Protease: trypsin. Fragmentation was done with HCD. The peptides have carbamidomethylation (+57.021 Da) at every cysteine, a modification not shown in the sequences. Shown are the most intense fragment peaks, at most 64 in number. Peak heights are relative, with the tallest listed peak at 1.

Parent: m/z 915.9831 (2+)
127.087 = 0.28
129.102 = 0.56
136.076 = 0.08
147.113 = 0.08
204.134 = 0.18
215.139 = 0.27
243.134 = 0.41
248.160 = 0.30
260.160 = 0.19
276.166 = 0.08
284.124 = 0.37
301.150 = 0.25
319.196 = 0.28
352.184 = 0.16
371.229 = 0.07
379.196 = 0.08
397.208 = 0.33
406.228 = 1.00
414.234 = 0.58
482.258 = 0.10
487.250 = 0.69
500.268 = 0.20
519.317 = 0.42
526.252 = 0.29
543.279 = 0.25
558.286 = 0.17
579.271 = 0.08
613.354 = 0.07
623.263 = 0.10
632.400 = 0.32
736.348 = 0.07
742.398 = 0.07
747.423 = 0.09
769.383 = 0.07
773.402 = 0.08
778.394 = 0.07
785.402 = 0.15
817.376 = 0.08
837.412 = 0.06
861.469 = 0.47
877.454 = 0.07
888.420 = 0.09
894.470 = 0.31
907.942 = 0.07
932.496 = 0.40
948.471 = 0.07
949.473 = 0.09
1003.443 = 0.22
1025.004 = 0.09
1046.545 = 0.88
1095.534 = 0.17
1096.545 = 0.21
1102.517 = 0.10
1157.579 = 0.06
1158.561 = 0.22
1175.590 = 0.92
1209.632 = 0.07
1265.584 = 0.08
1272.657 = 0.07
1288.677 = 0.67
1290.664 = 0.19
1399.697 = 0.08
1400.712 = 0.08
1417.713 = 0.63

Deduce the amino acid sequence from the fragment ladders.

Given a precursor m/z of 915.9831 and a charge of 2+, the neutral mass equals 1829.952 Da.

y series, C-terminal residue first, counted from water plus a proton (19.018):
y1 147.113: +128.095 = K
y2 248.160: +101.047 = T
y3 319.196: +71.036 = A
y4 406.228: +87.032 = S
y5 519.317: +113.089 = L/I
y6 632.400: +113.083 = L/I
y7 747.423: +115.023 = D
y8 861.469: +114.046 = N
y9 932.496: +71.027 = A
y10 1046.545: +114.049 = N
y11 1175.590: +129.045 = E
y12 1288.677: +113.087 = L/I
y13 1417.713: +129.036 = E
Interval from the last y ion to the full peptide (MH+): 413.25 = a gap, not read here

b series, read from the N-terminus, starting from a proton (1.007):
b ion 414.234: +413.227 = a gap, not read here
b ion 543.279: +129.045 = E
b ion 785.402: +242.123 = a gap (could be E + L/I, or K + N, in either order)

Combined: (413.227 Da)ELENANDLLSATK. These steps give only the mass of each gap. Any L could be I.

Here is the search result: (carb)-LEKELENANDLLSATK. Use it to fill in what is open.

- (carb)-LEK: calculated 413.227, observed 413.227
Total: 1829.937 Da calculated, 1829.952 Da from the precursor.

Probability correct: 90%
Fragment annotation: 406.228 y4, 1175.590 y11, 1046.545 y10, 1288.677 y12, 1417.713 y13, 414.234 b3, 129.102 a1, 861.469 y8, 519.317 y5, 243.134 int. EL, 932.496 y9, 397.208 b3-NH3, 632.400 y6, 248.160 y2, 526.252 b4-NH3, 319.196 y3, 215.139 int. EL-CO, 543.279 b4, 1158.561 y11-NH3, 500.268 int. EKEL, 785.402 b6, 747.423 y7, 1400.712 y13-H2O 13C, 1399.697 y13-H2O, 773.402 y14^2, 147.113 y1, 371.229 int. KEL, 1157.579 y11-H2O